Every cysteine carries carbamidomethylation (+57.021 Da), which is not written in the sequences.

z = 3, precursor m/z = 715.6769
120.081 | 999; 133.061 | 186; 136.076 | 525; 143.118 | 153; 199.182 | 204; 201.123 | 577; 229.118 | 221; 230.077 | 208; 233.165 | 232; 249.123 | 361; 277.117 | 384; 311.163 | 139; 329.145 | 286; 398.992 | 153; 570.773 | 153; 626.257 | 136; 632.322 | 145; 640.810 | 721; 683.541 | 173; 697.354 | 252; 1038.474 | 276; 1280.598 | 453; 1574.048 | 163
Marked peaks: 120.08 is imm F, 201.12 is y2-NH3, 230.08 is ND internal, 249.12 is a2, 277.12 is b2, 329.15 is NDV internal, 640.81 is y12²⁺, 697.35 is y13²⁺, 1280.60 is y12
Best hit: FENDVFLPTDEPHGSIEAK
ID confidence: 60%
Observed mass: 2144.009 Da

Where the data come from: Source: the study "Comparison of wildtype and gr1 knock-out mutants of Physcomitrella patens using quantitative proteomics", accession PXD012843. This sample is of Physcomitrium patens origin. Experimental condition: material: protonema; treatment: low light; mixed genotypes: wild type background (plastid roGFP2 sensor line) and gr1 knockout. Digestion: trypsin. Run on Q Exactive, fragmented with HCD.